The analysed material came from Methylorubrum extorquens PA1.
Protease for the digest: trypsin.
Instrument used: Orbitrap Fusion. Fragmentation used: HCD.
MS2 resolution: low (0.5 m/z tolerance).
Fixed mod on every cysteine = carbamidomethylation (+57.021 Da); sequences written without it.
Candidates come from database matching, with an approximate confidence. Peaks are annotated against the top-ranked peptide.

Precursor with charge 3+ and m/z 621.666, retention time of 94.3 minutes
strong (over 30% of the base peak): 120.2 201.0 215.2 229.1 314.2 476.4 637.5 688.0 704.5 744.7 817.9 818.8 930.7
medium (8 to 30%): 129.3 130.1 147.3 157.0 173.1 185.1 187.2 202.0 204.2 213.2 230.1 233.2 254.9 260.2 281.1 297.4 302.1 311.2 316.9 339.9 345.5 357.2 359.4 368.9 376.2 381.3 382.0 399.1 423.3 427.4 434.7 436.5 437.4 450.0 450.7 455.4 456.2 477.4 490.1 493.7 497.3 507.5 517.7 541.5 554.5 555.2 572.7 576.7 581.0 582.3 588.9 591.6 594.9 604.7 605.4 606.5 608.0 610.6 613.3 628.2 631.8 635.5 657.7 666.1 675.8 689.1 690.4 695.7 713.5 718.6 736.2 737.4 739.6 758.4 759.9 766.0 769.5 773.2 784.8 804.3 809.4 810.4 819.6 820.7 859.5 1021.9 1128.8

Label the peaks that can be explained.
345.5 -> y3+ +LGR, 476.4 -> y4+ +M, 605.4 -> y5+ +E, 718.6 -> y6+ +L, 637.5 -> y11++, 688.0 -> y12++ +T, 744.7 -> y13++ +L, 229.1 -> b2+ +DI, 376.2 -> b3+ +F, 704.5 -> b6+ +LTN, 201.0 -> a2+, 817.9 -> y14++ or y7+, 120.2 -> imm. F, 477.4 -> y4+ isotope, 606.5 -> y5+ isotope

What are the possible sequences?
* DIFLTNRDAVLEMLGR [0.99]

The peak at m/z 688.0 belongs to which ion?
That's y12++ at m/z 688.0, in other words the last 12 residues (TNRDAVLEMLGR), charge 2+.

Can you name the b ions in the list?
b2, b3 and b6.

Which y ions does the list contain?
y3, y4, y5, y6, y11, y12 and y13.

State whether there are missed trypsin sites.
The number of missed sites is 1: after R7.